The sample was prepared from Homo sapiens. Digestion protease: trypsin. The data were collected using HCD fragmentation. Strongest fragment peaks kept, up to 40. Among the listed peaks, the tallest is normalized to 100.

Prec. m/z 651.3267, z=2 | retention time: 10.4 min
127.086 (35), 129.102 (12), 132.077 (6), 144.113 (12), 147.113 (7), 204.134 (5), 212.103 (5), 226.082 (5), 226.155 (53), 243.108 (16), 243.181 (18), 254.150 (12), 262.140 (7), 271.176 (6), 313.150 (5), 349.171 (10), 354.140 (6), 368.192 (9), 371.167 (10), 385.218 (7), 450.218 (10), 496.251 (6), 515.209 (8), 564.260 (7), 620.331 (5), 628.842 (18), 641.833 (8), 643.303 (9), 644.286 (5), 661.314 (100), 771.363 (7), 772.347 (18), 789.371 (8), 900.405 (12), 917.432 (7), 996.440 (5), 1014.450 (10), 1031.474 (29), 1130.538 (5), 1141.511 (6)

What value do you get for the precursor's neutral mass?
Multiplying (m/z − 1.00728) by 2 gives a neutral mass of 1300.639 Da.

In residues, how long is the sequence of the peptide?
11 residues in total.

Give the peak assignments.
{"y1": 147.113, "y2": 262.140, "y3": 349.171, "y4": 450.218, "y5": 564.260, "y6": 661.314, "y7": 789.371, "y8": 917.432, "y9": 1031.474, "y10": 1130.538, "b2": 271.176, "b3": 385.218, "y1-H2O": 129.102, "y6-H2O": 643.303, "y6-NH3": 644.286, "y7-H2O": 771.363, "y7-NH3": 772.347, "y8-NH3": 900.405, "y9-NH3": 1014.450, "b2-NH3": 254.150, "b3-NH3": 368.192, "b4-NH3": 496.251, "a1": 144.113, "a2": 243.181, "internal-PN": 212.103, "internal-NQ": 243.108, "internal-PNT": 313.150, "internal-NQQ": 371.167, "internal-PNTSD": 515.209}

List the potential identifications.
(+43.01)-KVNQQPNTSDK
P(correct): 99%
Lower-ranked matches: none found

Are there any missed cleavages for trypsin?
The chain stayed uncut after K1, which makes 1.

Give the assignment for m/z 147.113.
The peak at m/z 147.113 is y1: the last residue (K), charge 1+.

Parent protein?
Ubiquitin carboxyl-terminal hydrolase 14 (USP14, P54578), residues 381 to 391.

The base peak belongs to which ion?
The identity of the m/z 661.314 peak is y6: the last 6 residues (PNTSDK), charge 1+.